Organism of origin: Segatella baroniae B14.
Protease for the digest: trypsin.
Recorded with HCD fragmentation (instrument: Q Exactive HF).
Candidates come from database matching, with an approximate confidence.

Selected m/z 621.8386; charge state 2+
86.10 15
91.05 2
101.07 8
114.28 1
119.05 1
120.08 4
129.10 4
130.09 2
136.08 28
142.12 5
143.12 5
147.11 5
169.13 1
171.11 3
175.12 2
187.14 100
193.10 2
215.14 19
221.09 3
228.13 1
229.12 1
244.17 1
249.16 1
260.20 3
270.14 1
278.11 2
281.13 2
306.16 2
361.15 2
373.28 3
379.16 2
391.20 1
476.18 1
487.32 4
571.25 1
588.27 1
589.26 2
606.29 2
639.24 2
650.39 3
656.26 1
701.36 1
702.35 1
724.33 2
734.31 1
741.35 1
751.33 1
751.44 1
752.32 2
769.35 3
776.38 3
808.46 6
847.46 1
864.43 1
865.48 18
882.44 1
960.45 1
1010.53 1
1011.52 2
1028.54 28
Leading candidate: TIYGGTYNLLK
How sure: 0.99
PTMs: none
Matched intensity: 78%
Bonds covered: 9 of 10
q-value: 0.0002
Protein's organism: Segatella baroniae
Fragment annotation: 86.10 = L/I immonium; 129.10 = y1-H2O; 130.09 = y1-NH3; 136.08 = Y immonium; 147.11 = y1; 187.14 = a2; 193.10 = int. YG-CO; 215.14 = b2; 221.09 = int. YG; 228.13 = int. NL; 260.20 = y2; 278.11 = int. YN; 361.15 = int. TYN-H2O; 373.28 = y3; 379.16 = int. TYN; 391.20 = int. YNL; 487.32 = y4; 650.39 = y5; 751.44 = y6; 808.46 = y7; 847.46 = y8-H2O; 865.48 = y8; 1010.53 = y9-H2O; 1011.52 = y9-NH3; 1028.54 = y9